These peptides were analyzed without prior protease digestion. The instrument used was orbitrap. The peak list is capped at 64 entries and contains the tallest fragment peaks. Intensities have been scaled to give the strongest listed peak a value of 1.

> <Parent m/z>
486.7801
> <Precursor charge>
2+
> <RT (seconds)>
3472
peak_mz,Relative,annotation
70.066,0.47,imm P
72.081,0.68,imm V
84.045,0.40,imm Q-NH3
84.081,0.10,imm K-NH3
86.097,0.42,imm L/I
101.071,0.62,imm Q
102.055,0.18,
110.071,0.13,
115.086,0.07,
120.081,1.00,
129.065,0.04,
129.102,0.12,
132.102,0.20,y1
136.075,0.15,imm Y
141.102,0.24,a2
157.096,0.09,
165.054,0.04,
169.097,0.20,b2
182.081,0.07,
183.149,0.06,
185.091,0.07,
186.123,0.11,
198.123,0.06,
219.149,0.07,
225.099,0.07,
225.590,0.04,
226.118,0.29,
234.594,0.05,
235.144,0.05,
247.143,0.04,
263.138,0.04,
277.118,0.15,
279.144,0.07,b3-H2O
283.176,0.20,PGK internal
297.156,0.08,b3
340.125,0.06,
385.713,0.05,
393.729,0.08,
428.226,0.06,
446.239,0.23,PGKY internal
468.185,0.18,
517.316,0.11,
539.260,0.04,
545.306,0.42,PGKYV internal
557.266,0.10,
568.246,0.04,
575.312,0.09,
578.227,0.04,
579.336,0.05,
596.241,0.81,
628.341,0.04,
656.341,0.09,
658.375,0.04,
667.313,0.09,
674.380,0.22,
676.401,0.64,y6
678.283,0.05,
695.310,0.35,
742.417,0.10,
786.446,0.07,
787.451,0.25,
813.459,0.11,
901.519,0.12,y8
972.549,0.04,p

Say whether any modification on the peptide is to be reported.
No, none.

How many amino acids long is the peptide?
Residue count: 9.

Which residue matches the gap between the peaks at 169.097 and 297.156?
The match is glutamine (Q): gap 128.059, residue mass 128.059.

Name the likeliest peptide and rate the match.
APQPGKYVI (confident)

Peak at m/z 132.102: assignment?
m/z 132.102 is due to y1, that is, the last residue (I), charge 1+.

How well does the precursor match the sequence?
The m/z calculates to 486.7793, so the error is +1.7 ppm.

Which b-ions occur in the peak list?
b2 and b3.

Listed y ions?
y1, y6 and y8.